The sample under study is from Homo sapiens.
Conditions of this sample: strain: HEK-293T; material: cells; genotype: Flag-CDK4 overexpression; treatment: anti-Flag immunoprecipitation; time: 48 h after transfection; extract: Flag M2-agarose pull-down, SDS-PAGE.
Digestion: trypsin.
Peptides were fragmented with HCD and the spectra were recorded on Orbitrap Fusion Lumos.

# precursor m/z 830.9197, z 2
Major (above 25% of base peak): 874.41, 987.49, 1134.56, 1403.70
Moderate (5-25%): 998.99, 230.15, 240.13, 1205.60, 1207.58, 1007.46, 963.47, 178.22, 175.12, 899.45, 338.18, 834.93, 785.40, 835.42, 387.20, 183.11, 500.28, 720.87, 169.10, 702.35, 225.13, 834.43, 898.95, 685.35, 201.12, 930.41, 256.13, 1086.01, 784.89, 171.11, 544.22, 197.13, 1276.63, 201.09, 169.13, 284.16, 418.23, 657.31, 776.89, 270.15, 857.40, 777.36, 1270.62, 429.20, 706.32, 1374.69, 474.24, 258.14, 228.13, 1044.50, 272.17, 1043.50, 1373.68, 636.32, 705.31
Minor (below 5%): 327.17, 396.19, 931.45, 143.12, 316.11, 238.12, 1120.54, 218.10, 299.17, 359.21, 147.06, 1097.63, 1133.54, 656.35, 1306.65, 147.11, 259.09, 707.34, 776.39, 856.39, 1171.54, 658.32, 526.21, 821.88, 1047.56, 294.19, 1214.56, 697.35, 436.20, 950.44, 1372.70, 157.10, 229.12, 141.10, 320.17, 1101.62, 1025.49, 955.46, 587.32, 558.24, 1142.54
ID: LSSPAAFLPAC(+71.04)NSPSK
Posterior probability: 0.75
Other possibilities: something else (confidence 0.25)
Ion assignments: 147.11 y1 | 418.23 y4 | 706.32 y6 | 777.36 y7 | 874.41 y8 | 987.49 y9 | 1134.56 y10 | 1205.60 y11 | 1276.63 y12 | 1373.68 y13 | 201.12 b2 | 856.39 y8-18 | 429.20 y8-17^2+ | 183.11 b2-18 | 270.15 b3-18 | 656.35 b7-18 | 238.12 int. SPA-18 | 240.13 int. PAA | 256.13 int. SPA | 327.17 int. SPAA | 387.20 int. PAAF | 544.22 int. PAC(+71.04)NS | 1374.69 y13 isotope